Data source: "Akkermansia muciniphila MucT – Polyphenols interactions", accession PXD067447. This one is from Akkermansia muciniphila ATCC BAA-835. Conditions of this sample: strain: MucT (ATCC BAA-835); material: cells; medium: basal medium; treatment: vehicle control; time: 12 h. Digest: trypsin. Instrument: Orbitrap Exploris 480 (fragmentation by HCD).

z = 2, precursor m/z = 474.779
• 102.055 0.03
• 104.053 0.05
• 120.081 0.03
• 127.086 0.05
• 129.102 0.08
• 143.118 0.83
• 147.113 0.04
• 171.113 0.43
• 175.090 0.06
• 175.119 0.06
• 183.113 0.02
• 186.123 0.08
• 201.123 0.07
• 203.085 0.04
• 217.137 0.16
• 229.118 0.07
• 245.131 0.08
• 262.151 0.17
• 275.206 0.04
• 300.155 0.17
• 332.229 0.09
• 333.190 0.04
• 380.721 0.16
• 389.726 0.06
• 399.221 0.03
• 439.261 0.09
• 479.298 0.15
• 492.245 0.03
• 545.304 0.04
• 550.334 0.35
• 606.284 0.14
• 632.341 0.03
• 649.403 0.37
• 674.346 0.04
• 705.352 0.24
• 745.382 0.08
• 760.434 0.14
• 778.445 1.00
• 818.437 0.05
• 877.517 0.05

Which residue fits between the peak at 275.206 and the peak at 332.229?
The observed gap, 57.023, agrees with the residue mass of glycine (G), 57.021.

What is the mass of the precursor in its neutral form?
M = (m/z − 1.00728) × 2 = 947.543 Da.

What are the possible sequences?
- AVEVAFGKK (99%)

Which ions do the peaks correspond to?
102.06 Imm-E, 120.08 Imm-F, 129.10 y1-18, 143.12 a2, 147.11 y1, 171.11 b2, 186.12 internal GK, 201.12 internal VE-28, 229.12 internal VE, 275.21 y2, 300.16 b3, 332.23 y3, 333.19 internal FGK, 380.72 y7-18^2, 389.73 y7^2, 399.22 b4, 439.26 y8^2, 479.30 y4, 550.33 y5, 649.40 y6, 674.35 b7, 760.43 y7-18, 778.45 y7, 877.52 y8

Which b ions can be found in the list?
b2, b3, b4 and b7.

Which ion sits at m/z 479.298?
Peak m/z 479.298 -> y4: the last 4 residues (FGKK), charge 1+.